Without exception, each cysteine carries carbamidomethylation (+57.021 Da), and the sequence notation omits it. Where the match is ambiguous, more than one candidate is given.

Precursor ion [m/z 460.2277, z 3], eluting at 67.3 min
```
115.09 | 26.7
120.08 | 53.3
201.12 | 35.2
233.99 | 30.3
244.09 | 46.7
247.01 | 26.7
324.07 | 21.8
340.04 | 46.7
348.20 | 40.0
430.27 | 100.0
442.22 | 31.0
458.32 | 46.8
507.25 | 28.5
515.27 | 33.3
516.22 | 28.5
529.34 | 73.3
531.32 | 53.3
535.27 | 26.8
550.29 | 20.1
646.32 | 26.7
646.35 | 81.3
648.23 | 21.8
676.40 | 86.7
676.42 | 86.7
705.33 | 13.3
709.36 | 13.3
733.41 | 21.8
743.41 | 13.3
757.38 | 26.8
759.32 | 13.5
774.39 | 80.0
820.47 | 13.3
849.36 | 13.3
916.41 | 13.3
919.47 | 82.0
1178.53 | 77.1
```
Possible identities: {"SLFPCQDTPSVK": "confident"}
PTMs: only the fixed ones; Elemental formula: C60H95N15O20S; Precursor error: +1.0 ppm; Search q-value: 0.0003; Protein's organism: Fasciola hepatica; Measured neutral mass: 1377.661 Da
Peak identities:
```
115.09 | 26.7 "unassigned"
120.08 | 53.3 "F immonium"
201.12 | 35.2 "b_2"
233.99 | 30.3 "unassigned"
244.09 | 46.7 "internal-QD"
247.01 | 26.7 "unassigned"
324.07 | 21.8 "unassigned"
340.04 | 46.7 "unassigned"
348.20 | 40.0 "b_3"
430.27 | 100.0 "y_4"
442.22 | 31.0 "unassigned"
458.32 | 46.8 "unassigned"
507.25 | 28.5 "y_9-H2O 2+"
515.27 | 33.3 "unassigned"
516.22 | 28.5 "unassigned"
529.34 | 73.3 "unassigned"
531.32 | 53.3 "y_5"
535.27 | 26.8 "unassigned"
550.29 | 20.1 "unassigned"
646.32 | 26.7 "y_11 2+"
646.35 | 81.3 "y_6"
648.23 | 21.8 "unassigned"
676.40 | 86.7 "unassigned"
676.42 | 86.7 "unassigned"
705.33 | 13.3 "unassigned"
709.36 | 13.3 "unassigned"
733.41 | 21.8 "unassigned"
743.41 | 13.3 "unassigned"
757.38 | 26.8 "y_7-NH3"
759.32 | 13.5 "unassigned"
774.39 | 80.0 "y_7"
820.47 | 13.3 "unassigned"
849.36 | 13.3 "unassigned"
916.41 | 13.3 "y_8-H2O"
919.47 | 82.0 "unassigned"
1178.53 | 77.1 "y_10"
```

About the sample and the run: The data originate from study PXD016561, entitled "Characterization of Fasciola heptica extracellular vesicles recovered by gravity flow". Sample organism: Fasciola hepatica. Sample details: material: extracellular vesicles from excretory-secretory products; time: adult stage, 5 h culture; extract: gravity flow dialysis isolation. The proteins underwent trypsin digestion.